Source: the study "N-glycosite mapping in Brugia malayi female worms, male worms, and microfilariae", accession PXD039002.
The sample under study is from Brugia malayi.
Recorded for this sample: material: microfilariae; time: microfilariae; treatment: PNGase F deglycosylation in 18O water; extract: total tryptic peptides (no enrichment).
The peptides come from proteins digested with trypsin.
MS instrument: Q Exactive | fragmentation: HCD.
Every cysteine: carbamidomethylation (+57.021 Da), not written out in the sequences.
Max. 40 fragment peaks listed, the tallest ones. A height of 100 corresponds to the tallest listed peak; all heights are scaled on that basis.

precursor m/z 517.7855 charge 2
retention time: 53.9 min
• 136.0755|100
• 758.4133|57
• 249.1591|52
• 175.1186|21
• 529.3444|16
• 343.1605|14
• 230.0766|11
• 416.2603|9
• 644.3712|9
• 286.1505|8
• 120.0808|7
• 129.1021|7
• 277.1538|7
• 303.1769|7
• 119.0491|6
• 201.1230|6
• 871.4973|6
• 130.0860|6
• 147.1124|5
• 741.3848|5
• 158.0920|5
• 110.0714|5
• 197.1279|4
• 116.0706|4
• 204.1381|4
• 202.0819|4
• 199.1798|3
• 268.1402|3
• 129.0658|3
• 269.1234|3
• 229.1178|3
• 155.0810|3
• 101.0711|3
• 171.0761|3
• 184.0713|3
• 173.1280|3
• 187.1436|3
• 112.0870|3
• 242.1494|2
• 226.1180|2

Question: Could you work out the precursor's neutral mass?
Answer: 1033.556 Da, the result of (m/z minus 1.00728) times 2.

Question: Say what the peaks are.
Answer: 175.12: y1 | 303.18: y2 | 416.26: y3 | 529.34: y4 | 644.37: y5 | 758.41: y6 | 871.50: y7 | 277.15: b2 | 158.09: y1-17 | 286.15: y2-17 | 741.38: y6-17 | 249.16: a2 | 201.12: int DL-28 | 202.08: int ND-28 | 229.12: int DL | 230.08: int ND | 242.15: int IQ | 343.16: int IND | 101.07: imm Q | 112.09: imm R-17 | 136.08: imm Y

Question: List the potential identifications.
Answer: YINDLIQR
Confidence in the match: confident

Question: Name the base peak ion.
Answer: What appears at m/z 136.0755 is imm Y, namely the immonium ion of tyrosine.